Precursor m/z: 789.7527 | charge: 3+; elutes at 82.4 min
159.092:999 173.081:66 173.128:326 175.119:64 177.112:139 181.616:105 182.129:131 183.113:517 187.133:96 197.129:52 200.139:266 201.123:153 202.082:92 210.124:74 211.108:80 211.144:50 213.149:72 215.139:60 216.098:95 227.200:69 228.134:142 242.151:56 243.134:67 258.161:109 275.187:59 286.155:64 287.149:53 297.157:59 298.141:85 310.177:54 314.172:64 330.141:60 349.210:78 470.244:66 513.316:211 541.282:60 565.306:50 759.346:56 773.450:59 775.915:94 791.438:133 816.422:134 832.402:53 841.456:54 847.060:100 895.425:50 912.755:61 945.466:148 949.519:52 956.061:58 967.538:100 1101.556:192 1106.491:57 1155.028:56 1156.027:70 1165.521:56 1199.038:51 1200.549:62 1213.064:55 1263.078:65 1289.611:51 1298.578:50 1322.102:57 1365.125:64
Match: ELALPC(cam)LVALWGVESSEPLQR (highly likely, 90%)
PTMs: carbamidomethylation on C6 | Molecular formula: C106H171N27O32S | Calculated mass: 2366.2304 Da | Precursor mass error: +2.5 ppm | Matched intensity: 32% | From protein: Telomere-associated protein RIF1 (Rif1, Q9XZ34) | Stretches of unproven order: E1-L2, L4-A9, L10-W11, G12-V13, S15-E17, P18-Q20
Fragment assignments:
- immonium W, 159.09
- y_1, 175.12
- a_2, 215.14
- b_2, 243.13
- b_3, 314.17
- int. PC(cam)LV, 470.24
- y_4, 513.32
- int. PC(cam)LVA, 541.28
- y_7, 816.42
- y_8, 945.47
- b_9-H2O, 949.52
- b_9, 967.54
- y_10, 1101.56

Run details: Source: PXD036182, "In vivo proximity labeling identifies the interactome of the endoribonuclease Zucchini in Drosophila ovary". Taxonomy: Drosophila melanogaster. Sample details: material: ovary; genotype: transgenic Zucchini-TurboID; treatment: bait: Zucchini-TurboID; extract: streptavidin-enriched biotinylated peptides. The proteins had been digested by trypsin. The peptide ions were fragmented by HCD; the mass spectrometer was Orbitrap Eclipse.